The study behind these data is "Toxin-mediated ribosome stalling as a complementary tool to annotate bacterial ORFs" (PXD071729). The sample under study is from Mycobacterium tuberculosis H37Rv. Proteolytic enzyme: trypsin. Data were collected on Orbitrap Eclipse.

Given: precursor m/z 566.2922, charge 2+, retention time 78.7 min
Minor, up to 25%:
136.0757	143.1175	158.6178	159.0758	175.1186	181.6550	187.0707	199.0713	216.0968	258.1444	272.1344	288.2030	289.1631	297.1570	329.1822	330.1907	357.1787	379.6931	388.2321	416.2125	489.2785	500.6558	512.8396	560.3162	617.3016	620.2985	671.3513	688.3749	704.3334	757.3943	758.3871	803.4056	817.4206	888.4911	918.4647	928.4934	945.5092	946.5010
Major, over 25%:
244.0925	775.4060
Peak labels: y1+ +R at 175.1186, y2+ +N at 289.1631, y3+ +V at 388.2321, y4+ +T at 489.2785, y5+ +A at 560.3162, y6+ +Q at 688.3749, y7+ +S at 775.4060, y8+ +I at 888.4911, y9+ +G at 945.5092, b2+ +DA at 187.0707, b3+ +G at 244.0925, b4+ +I at 357.1787, y2-NH3+ at 272.1344, y6-NH3+ at 671.3513, y7-H2O+ at 757.3943, y7-NH3+ at 758.3871, y7-NH3++ at 379.6931, y9-NH3+ at 928.4934, a2+ at 159.0758, a3+ at 216.0968, a4+ at 329.1822, internal GIS at 258.1444
Call: DAGISQATVNR
Posterior probability: 99%
PTMs: none
Precursor mass error: +1.6 ppm
Matched intensity: 77%
Backbone bonds with an ion: 9 of 10
Species: Mycobacterium tuberculosis
Residues whose order the peaks leave open: D1-A2